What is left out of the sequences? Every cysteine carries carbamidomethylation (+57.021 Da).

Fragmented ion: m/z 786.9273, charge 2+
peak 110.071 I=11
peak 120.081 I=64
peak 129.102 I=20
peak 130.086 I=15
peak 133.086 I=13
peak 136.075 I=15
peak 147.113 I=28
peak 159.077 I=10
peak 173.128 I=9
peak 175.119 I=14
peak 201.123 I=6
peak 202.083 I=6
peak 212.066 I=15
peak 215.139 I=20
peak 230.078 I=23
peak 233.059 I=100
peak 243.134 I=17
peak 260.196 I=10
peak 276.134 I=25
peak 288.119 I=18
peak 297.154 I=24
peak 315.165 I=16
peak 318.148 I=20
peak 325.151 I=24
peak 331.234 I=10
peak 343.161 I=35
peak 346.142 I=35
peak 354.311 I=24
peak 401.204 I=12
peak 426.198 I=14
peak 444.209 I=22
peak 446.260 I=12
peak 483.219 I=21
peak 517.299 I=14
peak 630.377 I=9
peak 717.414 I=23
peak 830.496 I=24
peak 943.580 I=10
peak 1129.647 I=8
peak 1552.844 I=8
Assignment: (fo)-NSITGEIISLADAIK
How sure: 0.85
Modifications: formylation on the N-terminus
Calculated monoisotopic mass: 1571.8407 Da
Share of listed intensity explained: 56%
Cleavages seen: 12 of 14
Residues whose order the peaks leave open: N1-S2, G5-E6
Marked peaks: 129.102 y1-H2O; 130.086 y1-NH3; 147.113 y1; 159.077 int TG; 173.128 int SI-CO; 201.123 int SI; 202.083 a2; 212.066 b2-H2O; 215.139 int IT; 230.078 b2; 243.134 int EI; 260.196 y2; 288.119 int TGE; 315.165 a3; 325.151 b3-H2O; 331.234 y3; 343.161 b3; 401.204 int ITGE; 426.198 b4-H2O; 444.209 b4; 446.260 y4; 483.219 b5-H2O; 517.299 y5; 630.377 y6; 717.414 y7; 830.496 y8; 943.580 y9; 1129.647 y11

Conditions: The study covers Spodoptera frugiperda and Trichoplusia ni. Sample details: strain: Sf21; material: cells; extract: tryptic peptides, high pH reversed-phase prefractionated; method: MaxQuant Andromeda peak list, HCD FTMS. The protease here was trypsin. Fragment peaks have been charge-reduced to 1+ wherever their charge could be determined.